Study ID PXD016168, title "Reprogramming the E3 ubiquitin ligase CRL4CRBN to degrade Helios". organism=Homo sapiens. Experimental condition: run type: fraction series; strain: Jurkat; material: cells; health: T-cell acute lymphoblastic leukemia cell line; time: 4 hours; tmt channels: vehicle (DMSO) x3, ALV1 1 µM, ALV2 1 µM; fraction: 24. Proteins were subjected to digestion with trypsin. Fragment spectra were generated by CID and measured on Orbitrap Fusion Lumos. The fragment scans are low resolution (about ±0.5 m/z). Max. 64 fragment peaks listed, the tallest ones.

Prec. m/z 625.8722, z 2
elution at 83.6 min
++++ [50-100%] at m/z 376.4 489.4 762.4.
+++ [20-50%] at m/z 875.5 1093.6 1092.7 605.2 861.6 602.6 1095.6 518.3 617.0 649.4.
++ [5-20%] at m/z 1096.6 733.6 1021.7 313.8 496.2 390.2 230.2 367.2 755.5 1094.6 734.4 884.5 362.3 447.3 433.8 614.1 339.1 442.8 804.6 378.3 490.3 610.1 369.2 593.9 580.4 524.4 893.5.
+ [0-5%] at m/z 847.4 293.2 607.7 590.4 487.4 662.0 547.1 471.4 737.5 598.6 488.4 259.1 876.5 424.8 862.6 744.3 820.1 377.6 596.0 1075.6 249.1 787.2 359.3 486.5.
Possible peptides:
- [TMT6plex]-C[Carbamidomethyl]GAMILK[TMT6plex] - 0.99
PTMs: a TMT 6/10/11-plex tag on the N-terminus, carbamidomethylation on C1 and a TMT 6/10/11-plex tag on K7
Precursor error: +0.5 ppm
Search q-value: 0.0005
From protein: HAUS augmin-like complex subunit 4 (HAUS4, Q9H6D7)
Organism: Homo sapiens
Precursor neutral mass: 1249.730 Da
Matched peaks: 359.3 y1-17, 362.3 a1, 367.2 y4(2+), 376.4 y1, 390.2 b1, 447.3 b2, 471.4 y2-18, 489.4 y2, 518.3 b3, 602.6 y3, 617.0 parent-18(2+), 649.4 b4, 733.6 y4, 734.4 y4 13C, 762.4 b5, 804.6 y5, 861.6 y6, 862.6 y6 13C, 875.5 b6, 876.5 b6 13C